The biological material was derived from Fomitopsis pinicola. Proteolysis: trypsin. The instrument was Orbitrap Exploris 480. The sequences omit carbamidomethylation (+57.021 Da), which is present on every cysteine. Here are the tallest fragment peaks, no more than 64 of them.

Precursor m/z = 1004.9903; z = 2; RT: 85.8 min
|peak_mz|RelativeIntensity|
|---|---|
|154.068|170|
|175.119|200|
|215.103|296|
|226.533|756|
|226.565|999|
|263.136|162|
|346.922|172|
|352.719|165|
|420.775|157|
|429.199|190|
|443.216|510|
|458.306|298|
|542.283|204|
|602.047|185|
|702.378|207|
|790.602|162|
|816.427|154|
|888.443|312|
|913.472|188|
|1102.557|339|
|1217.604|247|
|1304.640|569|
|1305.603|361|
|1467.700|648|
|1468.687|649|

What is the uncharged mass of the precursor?
2007.966 Da, where the mass equals 2 times (m/z − 1.00728).

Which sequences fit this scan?
  VDIDVYSDTLADEDALVR [99%]

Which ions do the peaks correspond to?
175.119 (y1); 215.103 (b2); 429.199 (internal-LADE); 443.216 (b4); 458.306 (y4); 542.283 (b5); 702.378 (y6); 888.443 (y8); 1217.604 (y11); 1304.640 (y12); 1467.700 (y13)